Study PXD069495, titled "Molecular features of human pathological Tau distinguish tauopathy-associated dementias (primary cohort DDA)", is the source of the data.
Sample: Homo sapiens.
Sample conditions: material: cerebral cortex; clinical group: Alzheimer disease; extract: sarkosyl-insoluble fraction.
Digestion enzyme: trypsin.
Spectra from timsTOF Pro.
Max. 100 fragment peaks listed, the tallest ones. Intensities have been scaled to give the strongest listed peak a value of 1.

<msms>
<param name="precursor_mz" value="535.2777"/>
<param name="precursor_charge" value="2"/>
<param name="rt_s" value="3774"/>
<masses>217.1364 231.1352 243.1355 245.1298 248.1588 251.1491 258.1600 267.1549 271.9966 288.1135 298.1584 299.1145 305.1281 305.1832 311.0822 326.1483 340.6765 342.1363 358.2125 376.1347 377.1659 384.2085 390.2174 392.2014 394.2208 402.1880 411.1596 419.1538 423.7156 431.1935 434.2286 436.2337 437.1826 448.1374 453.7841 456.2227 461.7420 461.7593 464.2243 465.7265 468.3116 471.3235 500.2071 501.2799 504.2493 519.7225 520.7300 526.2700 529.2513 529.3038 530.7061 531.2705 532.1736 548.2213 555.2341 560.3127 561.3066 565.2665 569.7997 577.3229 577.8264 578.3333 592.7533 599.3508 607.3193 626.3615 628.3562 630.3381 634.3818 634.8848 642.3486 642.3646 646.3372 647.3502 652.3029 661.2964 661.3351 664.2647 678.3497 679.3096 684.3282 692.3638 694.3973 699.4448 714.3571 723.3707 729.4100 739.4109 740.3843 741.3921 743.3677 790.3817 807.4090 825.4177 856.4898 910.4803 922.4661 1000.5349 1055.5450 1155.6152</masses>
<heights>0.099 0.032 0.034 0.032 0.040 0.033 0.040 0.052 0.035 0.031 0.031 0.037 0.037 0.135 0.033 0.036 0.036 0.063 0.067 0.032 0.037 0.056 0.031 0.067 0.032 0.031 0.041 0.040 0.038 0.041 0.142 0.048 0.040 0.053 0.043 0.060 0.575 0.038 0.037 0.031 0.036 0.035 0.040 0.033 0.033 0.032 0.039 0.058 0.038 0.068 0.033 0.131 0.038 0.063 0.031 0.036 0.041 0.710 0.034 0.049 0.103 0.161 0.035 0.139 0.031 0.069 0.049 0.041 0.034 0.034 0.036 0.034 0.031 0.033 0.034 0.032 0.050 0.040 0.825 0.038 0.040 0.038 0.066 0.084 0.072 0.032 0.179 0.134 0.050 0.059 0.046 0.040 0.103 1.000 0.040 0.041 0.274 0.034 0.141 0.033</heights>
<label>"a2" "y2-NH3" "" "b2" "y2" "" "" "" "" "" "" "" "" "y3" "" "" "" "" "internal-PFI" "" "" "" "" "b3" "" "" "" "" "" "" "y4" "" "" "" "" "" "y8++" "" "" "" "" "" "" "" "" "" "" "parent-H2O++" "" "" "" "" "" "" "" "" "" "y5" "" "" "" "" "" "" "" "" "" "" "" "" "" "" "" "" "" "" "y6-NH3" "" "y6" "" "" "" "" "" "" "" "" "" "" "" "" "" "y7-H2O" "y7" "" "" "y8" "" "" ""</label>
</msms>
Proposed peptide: FPFIMEGTK
Match confidence: confident
Alternative assignments: none found
PTMs: none
Formula: C51H76N10O13S
Theoretical neutral mass: 1068.5314 Da
Mass error: +8.8 ppm
Share of listed intensity explained: 50%
Cleavages seen: 7 of 8
Neutral mass: 1068.541 Da
Cleavage: one end was not made by the enzyme